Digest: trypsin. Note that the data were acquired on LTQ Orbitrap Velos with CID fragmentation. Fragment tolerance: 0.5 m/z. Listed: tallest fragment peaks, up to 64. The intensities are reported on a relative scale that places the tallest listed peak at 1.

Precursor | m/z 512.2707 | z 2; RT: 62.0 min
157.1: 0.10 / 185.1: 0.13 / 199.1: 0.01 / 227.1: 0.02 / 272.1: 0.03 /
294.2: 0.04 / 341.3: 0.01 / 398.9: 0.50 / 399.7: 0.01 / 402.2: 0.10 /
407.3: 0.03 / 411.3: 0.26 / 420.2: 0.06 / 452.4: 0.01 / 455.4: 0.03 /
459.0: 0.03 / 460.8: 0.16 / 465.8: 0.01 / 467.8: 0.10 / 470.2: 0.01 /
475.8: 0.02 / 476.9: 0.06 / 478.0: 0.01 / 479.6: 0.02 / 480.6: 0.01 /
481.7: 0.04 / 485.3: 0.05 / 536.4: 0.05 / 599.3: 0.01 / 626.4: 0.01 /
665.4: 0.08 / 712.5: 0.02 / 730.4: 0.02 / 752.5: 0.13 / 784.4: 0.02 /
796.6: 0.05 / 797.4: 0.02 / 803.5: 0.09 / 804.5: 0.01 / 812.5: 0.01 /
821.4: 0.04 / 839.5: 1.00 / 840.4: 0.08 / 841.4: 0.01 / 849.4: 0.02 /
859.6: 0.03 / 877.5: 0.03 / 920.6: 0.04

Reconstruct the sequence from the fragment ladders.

Precursor at m/z 512.2707 and 2+, hence neutral mass 1022.527 Da.

Starting from water plus a proton (19.018), the y series reads from the C-terminus:
y2 294.2: +275.2 = a gap (could be C(+57.02) + D, or F + K/Q, or K/Q + M(+15.99), in either order)
y3 407.3: +113.1 = L/I
y4 536.4: +129.1 = E
y5 665.4: +129.0 = E
y6 752.5: +87.1 = S
y7 839.5: +87.0 = S
Remaining mass between the last y ion and MH+: 184.0 = a gap (could be A + L/I, or P + S, in either order)

b ladder (N-terminus first), start = proton (1.007):
b2 185.1: +184.1 = a gap (could be A + L/I, or P + S, in either order)
b3 272.1: +87.0 = S
b? 730.4: +458.3 = a gap, not read here
b? 877.5: +147.1 = F
MH+ - H2O - last b ion: 128.0 = K/Q

From these steps alone: [gap 184.1]SSEELF(K/Q). Each L may be isoleucine.

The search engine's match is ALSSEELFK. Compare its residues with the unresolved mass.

The gap of 184.1 is AL, calculated 184.121.
Calculated mass 1022.528 Da; observed 1022.527 Da.

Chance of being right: 0.99
Identified fragments: 294.2 is y(2), 407.3 is y(3), 536.4 is y(4), 665.4 is y(5), 752.5 is y(6), 839.5 is y(7), 420.2 is y(7) 2+, 476.9 is y(8) 2+, 185.1 is b(2), 272.1 is b(3), 730.4 is b(7), 877.5 is b(8), 821.4 is y(7)-H2O, 411.3 is y(7)-H2O 2+, 467.8 is y(8)-H2O 2+, 712.5 is b(7)-H2O, 859.6 is b(8)-H2O, 157.1 is a(2), 849.4 is a(8), 840.4 is y(7) isotope